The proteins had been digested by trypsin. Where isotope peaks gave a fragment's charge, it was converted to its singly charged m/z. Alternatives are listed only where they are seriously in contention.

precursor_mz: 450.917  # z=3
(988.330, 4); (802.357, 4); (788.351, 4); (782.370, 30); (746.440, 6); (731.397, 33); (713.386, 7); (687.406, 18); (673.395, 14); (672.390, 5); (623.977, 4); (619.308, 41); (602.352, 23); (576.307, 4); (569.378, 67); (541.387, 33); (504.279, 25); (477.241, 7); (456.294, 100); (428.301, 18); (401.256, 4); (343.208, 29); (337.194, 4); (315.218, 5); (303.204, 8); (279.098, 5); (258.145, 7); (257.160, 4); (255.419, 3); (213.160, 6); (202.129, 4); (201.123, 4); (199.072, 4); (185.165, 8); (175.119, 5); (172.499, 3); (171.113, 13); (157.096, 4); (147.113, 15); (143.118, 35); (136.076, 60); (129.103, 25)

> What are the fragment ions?
y1+ 147.113
y4+ 504.279
y5+ 619.308
y6+ 782.370
b3+ 343.208
b4+ 456.294
b5+ 569.378
y1-H2O+ 129.103
y2-H2O+ 257.160
y2-NH3+ 258.145
a3+ 315.218
a4+ 428.301
internal VL-CO 185.165
internal VL 213.160
internal YD 279.098
imm. Y 136.076

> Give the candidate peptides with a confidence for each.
{"RSVLLYDTQQK": "near certain"}

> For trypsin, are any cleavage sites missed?
1 left uncut: after R1.

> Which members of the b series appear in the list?
b3, b4 and b5.

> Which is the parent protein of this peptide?
Chromatin assembly factor 1 subunit B (LOC118264969, A0A9R0CYH8, Spodoptera frugiperda), residues 326 to 336 (not unique: other genes encoding it, 2).

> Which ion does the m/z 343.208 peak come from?
At m/z 343.208 the ion is b3+, which denotes the first 3 residues (RSV), charge 1+.